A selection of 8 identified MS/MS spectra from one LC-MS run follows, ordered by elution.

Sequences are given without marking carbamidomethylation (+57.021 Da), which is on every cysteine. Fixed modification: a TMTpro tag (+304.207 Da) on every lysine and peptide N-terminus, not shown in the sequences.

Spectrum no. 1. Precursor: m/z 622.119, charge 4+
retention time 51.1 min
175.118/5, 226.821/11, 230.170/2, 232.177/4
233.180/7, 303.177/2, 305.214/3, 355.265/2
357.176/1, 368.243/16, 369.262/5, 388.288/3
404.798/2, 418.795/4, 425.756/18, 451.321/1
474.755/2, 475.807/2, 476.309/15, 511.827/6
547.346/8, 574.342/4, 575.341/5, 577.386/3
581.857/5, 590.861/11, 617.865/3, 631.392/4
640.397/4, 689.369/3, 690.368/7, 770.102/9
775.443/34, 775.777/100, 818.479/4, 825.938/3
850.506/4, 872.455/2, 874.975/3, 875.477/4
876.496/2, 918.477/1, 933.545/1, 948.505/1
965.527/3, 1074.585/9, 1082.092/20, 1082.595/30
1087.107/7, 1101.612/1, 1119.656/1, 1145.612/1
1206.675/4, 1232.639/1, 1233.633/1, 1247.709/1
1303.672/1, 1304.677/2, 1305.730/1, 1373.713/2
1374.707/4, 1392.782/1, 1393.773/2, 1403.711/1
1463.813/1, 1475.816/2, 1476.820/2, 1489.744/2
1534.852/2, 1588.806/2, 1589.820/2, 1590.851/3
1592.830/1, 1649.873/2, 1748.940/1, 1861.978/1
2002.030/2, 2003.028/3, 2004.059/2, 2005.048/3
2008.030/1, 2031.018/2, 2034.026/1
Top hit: KVDAASVQLDDKQR
Est. probability: 99%
Mods: only the fixed ones | Explained intensity: 31% | Cleavages seen: 12 of 13 | Order taken from the database: Q8-L9
Assigned peaks:
425.756  y4²⁺
368.243  y3²⁺
476.309  b3²⁺
590.861  b6²⁺
547.346  b5²⁺
511.827  b4²⁺
369.262  b1²⁺
175.118  y1
581.857  b6-H2O²⁺
850.506  y4
640.397  b7²⁺
875.477  y13²⁺ isotope
818.479  b10²⁺
631.392  b7-H2O²⁺
1206.675  y7
418.795  b2²⁺
305.214  cleaved tag
874.975  y13²⁺
965.527  y5
617.865  precursor-NH3⁴⁺
1649.873  y12
303.177  y2
1534.852  y11
474.755  y5-NH3²⁺
1392.782  y9
948.505  y5-NH3
1463.813  y10
1748.940  y13
357.176  QLD internal

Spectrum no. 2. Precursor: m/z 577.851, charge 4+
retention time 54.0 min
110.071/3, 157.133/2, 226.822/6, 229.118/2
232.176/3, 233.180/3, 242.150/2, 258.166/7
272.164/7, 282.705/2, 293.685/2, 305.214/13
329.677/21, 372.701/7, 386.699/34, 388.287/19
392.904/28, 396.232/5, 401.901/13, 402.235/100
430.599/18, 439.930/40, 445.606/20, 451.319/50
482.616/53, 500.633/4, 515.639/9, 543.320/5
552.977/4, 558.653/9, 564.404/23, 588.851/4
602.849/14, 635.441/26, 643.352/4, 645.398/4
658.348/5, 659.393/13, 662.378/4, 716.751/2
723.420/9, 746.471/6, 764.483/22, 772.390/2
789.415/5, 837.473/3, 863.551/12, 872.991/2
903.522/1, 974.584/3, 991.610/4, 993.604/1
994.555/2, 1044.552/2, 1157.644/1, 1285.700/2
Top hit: THDNKLQVEAIK
Est. probability: 99%
Mods: only the fixed ones | Explained intensity: 75% | Cleavages seen: 10 of 11 | Order taken from the database: T1-H2
Assigned peaks:
402.235  b5³⁺
482.616  b7³⁺
451.319  y1
439.930  b6³⁺
386.699  b4²⁺
635.441  y3
564.404  y2
764.483  y4
329.677  b3²⁺
602.849  b5²⁺
659.393  b6²⁺
305.214  cleaved tag
863.551  y5
723.420  b7²⁺
515.639  b8³⁺
558.653  b9³⁺
272.164  b2²⁺
746.471  y4-H2O
658.348  b3
543.320  b2
662.378  DNK internal
991.610  y6
837.473  b9²⁺
110.071  immonium H
974.584  y6-NH3
772.390  b4
229.118  VE internal
872.991  b10²⁺
242.150  LQ internal
282.705  y2²⁺

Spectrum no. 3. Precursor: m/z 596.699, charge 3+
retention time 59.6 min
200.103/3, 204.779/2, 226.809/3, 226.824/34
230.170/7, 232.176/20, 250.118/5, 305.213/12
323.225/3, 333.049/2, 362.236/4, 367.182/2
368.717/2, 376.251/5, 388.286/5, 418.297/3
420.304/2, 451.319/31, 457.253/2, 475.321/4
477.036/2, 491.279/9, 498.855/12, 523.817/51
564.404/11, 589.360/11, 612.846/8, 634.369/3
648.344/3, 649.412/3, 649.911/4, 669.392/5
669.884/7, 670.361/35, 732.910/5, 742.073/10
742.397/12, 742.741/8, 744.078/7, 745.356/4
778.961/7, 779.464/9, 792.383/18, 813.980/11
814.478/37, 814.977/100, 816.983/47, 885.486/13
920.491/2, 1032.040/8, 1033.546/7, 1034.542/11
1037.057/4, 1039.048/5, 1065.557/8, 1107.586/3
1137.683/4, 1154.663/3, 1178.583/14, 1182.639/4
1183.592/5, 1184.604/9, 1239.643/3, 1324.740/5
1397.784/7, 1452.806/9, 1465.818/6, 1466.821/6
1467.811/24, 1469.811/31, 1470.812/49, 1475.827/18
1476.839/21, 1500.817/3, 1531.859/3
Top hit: GEWDKIK
Est. probability: 90%
Mods: only the fixed ones | Explained intensity: 13% | Cleavages seen: 5 of 6 | Order taken from the database: W3-D4
Assigned peaks:
451.319  y1
792.383  b4
305.213  cleaved tag
498.855  y3²⁺
564.404  y2
491.279  b2
612.846  b5²⁺
669.392  b6²⁺
362.236  b1
649.911  y5²⁺ isotope
649.412  y5²⁺

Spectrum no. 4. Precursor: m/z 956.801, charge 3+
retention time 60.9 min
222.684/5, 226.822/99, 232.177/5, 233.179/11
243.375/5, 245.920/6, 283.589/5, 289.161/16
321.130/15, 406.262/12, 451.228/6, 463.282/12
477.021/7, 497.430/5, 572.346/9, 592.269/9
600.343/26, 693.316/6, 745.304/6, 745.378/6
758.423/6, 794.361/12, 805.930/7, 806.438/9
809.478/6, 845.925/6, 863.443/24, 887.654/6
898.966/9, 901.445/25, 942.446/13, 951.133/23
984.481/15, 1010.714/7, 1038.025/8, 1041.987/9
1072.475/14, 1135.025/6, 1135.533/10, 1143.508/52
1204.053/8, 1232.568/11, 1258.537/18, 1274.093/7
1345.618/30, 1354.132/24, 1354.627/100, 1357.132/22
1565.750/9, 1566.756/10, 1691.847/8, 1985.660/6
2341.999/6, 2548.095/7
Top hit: TGHWDNYKDAMFTTSSENR
Est. probability: 99%
Mods: only the fixed ones | Explained intensity: 43% | Cleavages seen: 13 of 18 | Order taken from the database: N6-Y7, M11-F12, S15-E17, N18-R19
Assigned peaks:
1143.508  y10
600.343  b3
901.445  b5
863.443  b9²⁺
951.133  precursor-NH3³⁺
1258.537  y11
289.161  y2
984.481  y14²⁺
1072.475  y9
406.262  b1
794.361  y7
463.282  b2
1135.533  y16²⁺ isotope
806.438  b8²⁺ isotope
572.346  a3
592.269  y5
898.966  b10²⁺
1041.987  y15²⁺
1038.025  b12²⁺
805.930  b8²⁺
1135.025  y16²⁺
451.228  b5²⁺
693.316  y6
845.925  y12²⁺

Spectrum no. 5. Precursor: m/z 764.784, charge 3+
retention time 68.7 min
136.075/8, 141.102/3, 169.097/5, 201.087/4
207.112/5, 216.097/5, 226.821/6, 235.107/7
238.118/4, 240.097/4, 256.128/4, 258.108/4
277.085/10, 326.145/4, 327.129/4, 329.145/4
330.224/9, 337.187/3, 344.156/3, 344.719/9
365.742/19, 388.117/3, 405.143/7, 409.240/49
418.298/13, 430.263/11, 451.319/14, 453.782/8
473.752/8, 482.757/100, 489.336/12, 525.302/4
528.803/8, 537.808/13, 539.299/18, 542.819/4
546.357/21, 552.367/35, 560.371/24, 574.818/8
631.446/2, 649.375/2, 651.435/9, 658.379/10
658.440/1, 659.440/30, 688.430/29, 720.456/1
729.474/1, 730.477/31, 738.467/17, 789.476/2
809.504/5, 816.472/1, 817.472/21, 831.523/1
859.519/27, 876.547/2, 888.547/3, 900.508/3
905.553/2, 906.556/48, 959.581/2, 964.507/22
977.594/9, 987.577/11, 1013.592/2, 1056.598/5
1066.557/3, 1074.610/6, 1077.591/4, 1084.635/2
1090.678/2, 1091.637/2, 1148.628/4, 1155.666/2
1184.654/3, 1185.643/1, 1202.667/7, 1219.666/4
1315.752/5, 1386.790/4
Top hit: IQIAEQSQLAPASVTK
Est. probability: 99%
Mods: only the fixed ones | Explained intensity: 44% | Cleavages seen: 15 of 15 | Order taken from the database: none
Assigned peaks:
906.556  y6
552.367  y2
730.477  b4
659.440  b3
859.519  b5
546.357  b2
738.467  y4
451.319  y1
418.298  b1
987.577  b6
651.435  y3
977.594  y7
453.782  y6²⁺
1202.667  b8
1074.610  b7
809.504  y5
169.097  AP internal
216.097  QS internal
1315.752  b9
1056.598  b7-H2O
1386.790  b10
256.128  PAS internal
258.108  EQ internal
238.118  PAS-H2O internal
201.087  AE internal
329.145  AEQ internal
240.097  EQ-H2O internal
326.145  QSQ-H2O internal
1184.654  b8-H2O
888.547  y6-H2O
141.102  AP-CO internal
344.156  QSQ internal
631.446  a3
959.581  y7-H2O
1090.678  y8
831.523  a5
1185.643  b8-NH3
720.456  y4-H2O
Further peaks fit a co-eluting peptide: LAAQEM(+15.99)LAAYAG, charge 2, m/z 764.90; its peaks: b2 489.336, b3 560.371, b4 688.430, b5 817.472, b6 964.507, b7 1077.591, b8 1148.628, b9 1219.666

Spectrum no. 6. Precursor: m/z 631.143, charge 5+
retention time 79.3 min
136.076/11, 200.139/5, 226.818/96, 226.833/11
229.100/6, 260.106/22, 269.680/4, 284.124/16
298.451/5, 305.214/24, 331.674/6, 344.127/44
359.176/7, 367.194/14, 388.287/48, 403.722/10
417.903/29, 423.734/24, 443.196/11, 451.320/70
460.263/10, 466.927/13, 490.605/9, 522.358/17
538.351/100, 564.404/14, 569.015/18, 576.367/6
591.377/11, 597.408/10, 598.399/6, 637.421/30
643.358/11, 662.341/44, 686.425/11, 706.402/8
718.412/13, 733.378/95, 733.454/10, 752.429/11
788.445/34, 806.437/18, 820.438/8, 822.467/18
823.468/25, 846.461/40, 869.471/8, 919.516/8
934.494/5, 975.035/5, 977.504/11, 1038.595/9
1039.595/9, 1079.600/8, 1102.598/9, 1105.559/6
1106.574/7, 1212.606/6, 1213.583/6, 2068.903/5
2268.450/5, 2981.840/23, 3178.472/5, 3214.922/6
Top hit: NAGDAIMQVYDGTKPMDVVSK
Est. probability: 90%
Mods: only the fixed ones | Explained intensity: 44% | Cleavages seen: 9 of 20 | Order taken from the database: N1-D4, V9-K14, P15-V18
Assigned peaks:
538.351  y2
733.378  b5
451.320  y1
662.341  b4
344.127  PMD internal
846.461  b6
637.421  y3
305.214  cleaved tag
591.377  GTK internal
443.196  PMDV internal
977.504  b7
136.076  immonium Y
1079.600  y7
706.402  DGTK internal
359.176  MQV internal
1105.559  b8
269.680  y2²⁺

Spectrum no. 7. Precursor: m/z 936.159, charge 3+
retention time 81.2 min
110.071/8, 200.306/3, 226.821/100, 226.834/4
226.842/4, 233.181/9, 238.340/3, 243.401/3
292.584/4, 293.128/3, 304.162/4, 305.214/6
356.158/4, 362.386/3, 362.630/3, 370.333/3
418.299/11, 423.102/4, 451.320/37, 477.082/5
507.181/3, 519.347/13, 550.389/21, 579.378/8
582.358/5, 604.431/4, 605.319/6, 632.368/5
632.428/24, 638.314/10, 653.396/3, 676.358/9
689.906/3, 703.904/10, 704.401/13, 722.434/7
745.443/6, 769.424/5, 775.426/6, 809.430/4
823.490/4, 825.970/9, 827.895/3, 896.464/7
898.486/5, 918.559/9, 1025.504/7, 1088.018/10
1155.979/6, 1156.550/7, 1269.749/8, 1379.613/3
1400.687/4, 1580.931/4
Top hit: LTLPPGATVDHMLMESDDQK
Est. probability: 99%
Mods: only the fixed ones | Explained intensity: 41% | Cleavages seen: 12 of 19 | Order taken from the database: P4-D10
Assigned peaks:
451.320  y1
632.428  b3
704.401  b11²⁺ isotope
519.347  b2
418.299  b1
703.904  b11²⁺
1088.018  y17²⁺
825.970  b13²⁺
579.378  y2
110.071  immonium H
1269.749  b10
1025.504  y6
896.464  y5
1156.550  y7
305.214  cleaved tag
769.424  b12²⁺
809.430  y4
1400.687  y9
604.431  a3

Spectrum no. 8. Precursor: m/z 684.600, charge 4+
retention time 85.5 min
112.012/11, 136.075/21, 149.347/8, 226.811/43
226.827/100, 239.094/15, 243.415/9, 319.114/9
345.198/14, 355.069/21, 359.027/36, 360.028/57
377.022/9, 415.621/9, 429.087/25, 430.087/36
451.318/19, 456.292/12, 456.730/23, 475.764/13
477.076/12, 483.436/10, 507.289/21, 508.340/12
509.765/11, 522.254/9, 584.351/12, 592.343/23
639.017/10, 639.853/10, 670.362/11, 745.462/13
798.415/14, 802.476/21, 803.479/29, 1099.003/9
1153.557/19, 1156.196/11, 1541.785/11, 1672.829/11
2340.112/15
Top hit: AMYQNMLVVIDPNQDDQPALR
Est. probability: 90%
Mods: only the fixed ones | Explained intensity: 14% | Cleavages seen: 6 of 20 | Order taken from the database: A1-M2, N5-D11, P12-D16, P18-R21
Assigned peaks:
507.289  b2
136.075  immonium Y
1153.557  y10
798.415  b4
456.292  y4
584.351  y5
670.362  b3

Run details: The proteins were cleaved with trypsin. Instrument for these spectra: Orbitrap Fusion Lumos.